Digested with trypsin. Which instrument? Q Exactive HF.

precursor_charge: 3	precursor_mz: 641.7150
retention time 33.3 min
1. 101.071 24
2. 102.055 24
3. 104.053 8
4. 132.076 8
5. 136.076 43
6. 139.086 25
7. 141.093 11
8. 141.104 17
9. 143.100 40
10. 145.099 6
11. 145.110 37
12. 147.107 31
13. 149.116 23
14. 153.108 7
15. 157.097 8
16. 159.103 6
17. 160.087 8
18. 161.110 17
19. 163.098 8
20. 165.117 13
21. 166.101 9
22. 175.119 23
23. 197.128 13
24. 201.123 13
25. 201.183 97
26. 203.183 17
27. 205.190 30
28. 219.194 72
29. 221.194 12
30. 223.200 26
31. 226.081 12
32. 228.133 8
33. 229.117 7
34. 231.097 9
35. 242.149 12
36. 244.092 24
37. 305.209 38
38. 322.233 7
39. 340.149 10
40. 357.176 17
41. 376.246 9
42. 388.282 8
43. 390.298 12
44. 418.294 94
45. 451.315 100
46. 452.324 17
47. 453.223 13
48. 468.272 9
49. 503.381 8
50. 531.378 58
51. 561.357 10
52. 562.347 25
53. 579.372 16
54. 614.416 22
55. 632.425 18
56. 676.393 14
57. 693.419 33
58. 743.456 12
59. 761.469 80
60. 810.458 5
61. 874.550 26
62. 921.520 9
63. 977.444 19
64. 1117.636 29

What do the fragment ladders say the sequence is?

The neutral mass calculated from the precursor m/z 641.7150 and charge 3+ is 1922.123 Da.

y-ion series, C-terminus onward, starting at 19.018 (water plus a proton):
y1 451.315: +432.297 = K(+304.21)
y2 579.372: +128.057 = Q
y3 693.419: +114.047 = N
y5 921.520: +228.101 = a gap that may be D + L/I, or E + V, or M + P, or N + N (this step gives no order)
MH+ minus the last y ion: 1001.61 = a gap that this step does not resolve

For the b series, read from the N-terminus and start from a proton (1.007):
b1 418.294: +417.287 = L/I with the terminal +304.21
b2 531.378: +113.084 = L/I
b3 632.425: +101.047 = T
b4 761.469: +129.044 = E
b5 874.550: +113.081 = L/I
b7 1117.636: +243.086 = a gap that may be D + Q, or E + N, or G + W (this step gives no order)

Between the cleavages of b 874.550 and y 921.520, by the precursor mass: 128.07 = Q
Between the cleavages of b 1117.636 and y 921.520, by the precursor mass: 115.02 = D
Between the cleavages of b 1117.636 and y 693.419, by the precursor mass: 113.08 = L/I

So the match is [+304.2054]-LITELQDLNQK[+304.2054], and its mass works out to 1922.130 Da. These steps cannot tell L from I.

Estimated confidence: very high, 99%
Peaks accounted for: [(101.071, "imm(Q)"), (102.055, "imm(E)"), (305.209, "tag ion"), (357.176, "LQD internal"), (390.298, "a1"), (418.294, "b1"), (451.315, "y1"), (503.381, "a2"), (531.378, "b2"), (562.347, "y2-NH3"), (579.372, "y2"), (614.416, "b3-H2O"), (632.425, "b3"), (676.393, "y3-NH3"), (693.419, "y3"), (743.456, "b4-H2O"), (761.469, "b4"), (874.550, "b5"), (921.520, "y5"), (1117.636, "b7")]